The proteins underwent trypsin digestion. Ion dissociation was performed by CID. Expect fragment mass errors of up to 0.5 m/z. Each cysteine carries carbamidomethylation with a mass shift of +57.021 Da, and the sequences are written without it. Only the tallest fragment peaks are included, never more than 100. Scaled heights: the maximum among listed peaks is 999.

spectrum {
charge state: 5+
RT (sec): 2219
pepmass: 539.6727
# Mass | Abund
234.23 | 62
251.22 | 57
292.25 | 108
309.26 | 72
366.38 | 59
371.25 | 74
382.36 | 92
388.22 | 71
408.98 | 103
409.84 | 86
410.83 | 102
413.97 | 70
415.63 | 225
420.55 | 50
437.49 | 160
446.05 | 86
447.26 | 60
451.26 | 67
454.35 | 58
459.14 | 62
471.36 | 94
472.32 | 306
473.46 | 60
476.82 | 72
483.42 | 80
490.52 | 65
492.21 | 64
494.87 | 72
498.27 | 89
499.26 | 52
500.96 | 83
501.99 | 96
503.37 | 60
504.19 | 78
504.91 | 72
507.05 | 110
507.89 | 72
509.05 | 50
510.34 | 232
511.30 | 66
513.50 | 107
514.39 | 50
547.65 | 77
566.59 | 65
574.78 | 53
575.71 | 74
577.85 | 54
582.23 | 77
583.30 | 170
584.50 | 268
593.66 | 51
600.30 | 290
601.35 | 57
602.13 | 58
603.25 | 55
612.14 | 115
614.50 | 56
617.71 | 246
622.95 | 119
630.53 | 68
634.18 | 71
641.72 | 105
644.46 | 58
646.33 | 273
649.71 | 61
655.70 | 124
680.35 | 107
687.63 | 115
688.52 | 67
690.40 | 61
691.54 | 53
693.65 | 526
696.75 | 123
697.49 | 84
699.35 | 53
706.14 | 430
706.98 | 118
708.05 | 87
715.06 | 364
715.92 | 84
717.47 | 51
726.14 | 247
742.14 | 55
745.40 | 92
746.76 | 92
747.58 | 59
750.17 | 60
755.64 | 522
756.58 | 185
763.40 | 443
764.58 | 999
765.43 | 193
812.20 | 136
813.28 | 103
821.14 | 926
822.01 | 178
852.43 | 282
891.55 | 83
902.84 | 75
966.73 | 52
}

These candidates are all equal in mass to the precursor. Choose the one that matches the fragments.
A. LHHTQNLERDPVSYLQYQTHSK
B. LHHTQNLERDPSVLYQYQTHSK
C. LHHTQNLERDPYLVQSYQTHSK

B

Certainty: 99%
Ions assigned: 234.23: y2, 371.25: y3, 472.32: y4, 600.30: y5, 763.40: y6, 382.36: y6^2, 891.55: y7, 584.50: y9^2, 726.14: y12^2, 655.70: y16^3, 693.65: y17^3, 251.22: b2, 388.22: b3, 622.95: b10^2, 715.06: b12^2, 764.58: b13^2, 821.14: b14^2, 583.30: y5-17, 745.40: y6-18, 706.14: b12-18^2, 755.64: b13-18^2, 812.20: b14-18^2, 473.46: y4 13C, 601.35: y5 13C